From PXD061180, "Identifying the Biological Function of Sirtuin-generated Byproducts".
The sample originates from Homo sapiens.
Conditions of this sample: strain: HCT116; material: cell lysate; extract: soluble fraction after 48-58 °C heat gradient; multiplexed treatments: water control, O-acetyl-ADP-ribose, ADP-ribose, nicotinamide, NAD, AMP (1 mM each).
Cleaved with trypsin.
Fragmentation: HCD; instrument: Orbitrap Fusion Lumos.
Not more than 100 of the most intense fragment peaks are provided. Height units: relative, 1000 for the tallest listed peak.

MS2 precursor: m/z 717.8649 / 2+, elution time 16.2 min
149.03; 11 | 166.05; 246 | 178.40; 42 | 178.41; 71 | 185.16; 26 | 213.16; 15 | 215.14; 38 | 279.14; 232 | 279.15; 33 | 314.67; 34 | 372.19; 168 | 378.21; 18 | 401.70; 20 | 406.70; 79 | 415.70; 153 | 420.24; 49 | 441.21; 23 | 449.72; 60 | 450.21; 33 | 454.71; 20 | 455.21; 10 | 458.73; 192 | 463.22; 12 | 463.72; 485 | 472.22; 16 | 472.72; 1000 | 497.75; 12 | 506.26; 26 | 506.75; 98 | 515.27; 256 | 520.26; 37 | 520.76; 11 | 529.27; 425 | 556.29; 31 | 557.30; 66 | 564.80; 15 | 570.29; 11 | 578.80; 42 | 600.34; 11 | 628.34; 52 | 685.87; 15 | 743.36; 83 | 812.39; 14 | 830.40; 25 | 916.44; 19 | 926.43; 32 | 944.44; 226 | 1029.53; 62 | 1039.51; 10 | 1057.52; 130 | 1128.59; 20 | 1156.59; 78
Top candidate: (tmtpro)-DHADSNIVIM(ox)
Match confidence: very high
Other possibilities: none in contention
Chemical formula: C54[13C]7H100N14[15N]2O21S | Monoisotopic mass: 1433.7145 Da | Precursor mass error: +0.5 ppm | Bonds covered: 9 of 9 | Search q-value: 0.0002
Fragment assignments: 166.05 = y1, 279.14 = y2, 378.21 = y3, 420.24 = b1, 557.30 = b2, 628.34 = b3, 743.36 = b4, 830.40 = b5, 415.70 = b5(2+), 944.44 = b6, 472.72 = b6(2+), 1057.52 = b7, 529.27 = b7(2+), 1156.59 = b8, 578.80 = b8(2+), 215.14 = y2-CH4SO, 812.39 = b5-H2O, 406.70 = b5-H2O(2+), 926.43 = b6-H2O, 463.72 = b6-H2O(2+), 1039.51 = b7-H2O, 520.26 = b7-H2O(2+), 520.76 = b7-NH3(2+), 570.29 = b8-NH3(2+), 600.34 = a3, 916.44 = a6, 1029.53 = a7, 1128.59 = a8, 685.87 = p-CH4SO(2+), 185.16 = internal IV-CO, 213.16 = internal IV